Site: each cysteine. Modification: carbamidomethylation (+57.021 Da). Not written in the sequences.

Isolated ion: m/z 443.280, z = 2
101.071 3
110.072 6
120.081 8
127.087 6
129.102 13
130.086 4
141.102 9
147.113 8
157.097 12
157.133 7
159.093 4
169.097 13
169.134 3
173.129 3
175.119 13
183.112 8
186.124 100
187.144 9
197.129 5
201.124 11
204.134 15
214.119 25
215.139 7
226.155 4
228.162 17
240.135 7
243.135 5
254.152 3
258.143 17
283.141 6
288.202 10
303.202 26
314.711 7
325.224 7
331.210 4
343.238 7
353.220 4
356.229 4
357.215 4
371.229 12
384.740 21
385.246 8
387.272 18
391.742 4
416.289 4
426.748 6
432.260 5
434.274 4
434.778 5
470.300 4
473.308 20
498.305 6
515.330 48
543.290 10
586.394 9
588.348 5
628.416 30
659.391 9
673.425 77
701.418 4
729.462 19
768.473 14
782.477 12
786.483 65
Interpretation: VGTLQVLR (almost certain)
Calculated monoisotopic mass: 884.5444 Da | Explained intensity: 39% | From protein: Maestro heat like repeat family member 1 (MROH1, A0A9L0QY36) | Precursor neutral mass: 884.545 Da
Fragment ions: 101.071 (Imm-Q), 129.102 (a2), 157.097 (b2), 175.119 (y1), 240.135 (b3-H2O), 258.143 (b3), 288.202 (y2), 314.711 (y5++), 353.220 (b4-H2O), 356.229 (y6-H2O++), 371.229 (b4), 384.740 (y7-H2O++), 387.272 (y3), 434.274 (parent-H2O++), 434.778 (parent-H2O++ iso1), 498.305 (y4-NH3), 515.330 (y4), 628.416 (y5), 729.462 (y6), 768.473 (y7-H2O), 786.483 (y7)
Likely interfering peptide: NVSIGIVGK [z=2] - 147.113 (y1), 204.134 (y2), 214.119 (b2), 303.202 (y3), 416.289 (y4), 473.308 (y5), 586.394 (y6), 673.425 (y7)

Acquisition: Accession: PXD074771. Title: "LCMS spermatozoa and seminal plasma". This one is from Equus caballus. Experimental condition: material: spermatozoa (semen pellet). Protein digestion was performed with trypsin. For these measurements the instrument was Q Exactive HF and fragmentation was done by HCD.